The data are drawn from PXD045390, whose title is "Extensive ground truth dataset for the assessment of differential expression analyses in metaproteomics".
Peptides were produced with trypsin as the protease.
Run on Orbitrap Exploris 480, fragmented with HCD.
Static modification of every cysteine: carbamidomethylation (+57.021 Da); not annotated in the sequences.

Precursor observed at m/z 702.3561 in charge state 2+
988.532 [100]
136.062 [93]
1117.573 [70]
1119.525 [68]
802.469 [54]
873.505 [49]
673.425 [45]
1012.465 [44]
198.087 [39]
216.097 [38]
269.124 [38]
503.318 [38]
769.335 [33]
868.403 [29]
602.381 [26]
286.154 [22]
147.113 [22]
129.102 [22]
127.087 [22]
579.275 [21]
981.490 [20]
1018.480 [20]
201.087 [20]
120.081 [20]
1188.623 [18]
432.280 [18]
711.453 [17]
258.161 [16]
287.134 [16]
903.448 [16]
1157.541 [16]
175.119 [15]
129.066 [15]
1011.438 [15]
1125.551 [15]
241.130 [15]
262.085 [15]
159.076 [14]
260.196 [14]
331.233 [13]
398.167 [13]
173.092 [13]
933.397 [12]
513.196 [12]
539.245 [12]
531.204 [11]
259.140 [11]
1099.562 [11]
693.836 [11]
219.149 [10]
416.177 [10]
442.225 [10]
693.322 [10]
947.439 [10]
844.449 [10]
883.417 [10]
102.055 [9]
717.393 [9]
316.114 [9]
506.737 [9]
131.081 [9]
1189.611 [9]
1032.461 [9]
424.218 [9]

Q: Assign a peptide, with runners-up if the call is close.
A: AGSAEDAEAVATALK (99%)

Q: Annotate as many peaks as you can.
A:
m/z 102.055: E immonium
m/z 129.066: b(2)
m/z 129.102: y(1)-H2O
m/z 131.081: SA-CO internal
m/z 147.113: y(1)
m/z 159.076: SA internal
m/z 173.092: AT internal
m/z 198.087: b(3)-H2O
m/z 201.087: AE internal
m/z 216.097: b(3)
m/z 259.140: a(4)
m/z 260.196: y(2)
m/z 269.124: b(4)-H2O
m/z 287.134: b(4)
m/z 316.114: AED internal
m/z 331.233: y(3)
m/z 398.167: b(5)-H2O
m/z 416.177: b(5)
m/z 432.280: y(4)
m/z 503.318: y(5)
m/z 513.196: b(6)-H2O
m/z 531.204: b(6)
m/z 602.381: y(6)
m/z 673.425: y(7)
m/z 693.836: precursor-NH3++
m/z 802.469: y(8)
m/z 873.505: y(9)
m/z 988.532: y(10)
m/z 1099.562: y(11)-H2O
m/z 1117.573: y(11)
m/z 1188.623: y(12)
Apparently also in the isolation window: VWTDGEDTAALAR [z=2] - y(1) 175.119, b(2) 286.154, y(7) 717.393, y(9) 903.448, y(10) 1018.480, y(11) 1119.525